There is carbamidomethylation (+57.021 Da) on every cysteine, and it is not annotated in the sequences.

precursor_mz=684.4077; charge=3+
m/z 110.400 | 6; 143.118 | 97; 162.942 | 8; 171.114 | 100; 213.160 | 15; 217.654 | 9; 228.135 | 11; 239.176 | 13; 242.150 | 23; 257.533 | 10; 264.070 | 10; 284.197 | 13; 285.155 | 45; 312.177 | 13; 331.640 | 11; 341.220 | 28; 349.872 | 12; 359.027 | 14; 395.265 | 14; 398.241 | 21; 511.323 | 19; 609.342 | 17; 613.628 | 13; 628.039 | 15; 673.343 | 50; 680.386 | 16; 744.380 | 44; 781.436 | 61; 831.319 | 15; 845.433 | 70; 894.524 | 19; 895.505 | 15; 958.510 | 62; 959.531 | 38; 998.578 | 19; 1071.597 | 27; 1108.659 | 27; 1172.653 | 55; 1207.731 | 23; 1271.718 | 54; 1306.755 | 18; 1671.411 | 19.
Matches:
  AVLGVQLVVTLLTATLM[Oxidation]HR [very strong, 99%]
Precursor mass error: +1.9 ppm
Bond coverage: 11 of 18
Protein match: Transmembrane protein 161A (TMEM161A, Q9NX61)
Protein positions: 2-20
Species: Homo sapiens
Explained peaks: 143.118: a2 | 171.114: b2 | 213.160: VL internal | 228.135: VQ internal | 242.150: QL internal | 284.197: b3 | 285.155: GVQ internal | 312.177: y2 | 341.220: b4 | 398.241: LGVQ internal | 673.343: y5 | 680.386: y6-CH4SO | 744.380: y6 | 781.436: y7-CH4SO | 845.433: y7 | 958.510: y8 | 1071.597: y9 | 1172.653: y10 | 1271.718: y11

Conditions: Source organism: Homo sapiens. Proteins were proteolysed with trypsin. Fragmentation type: HCD.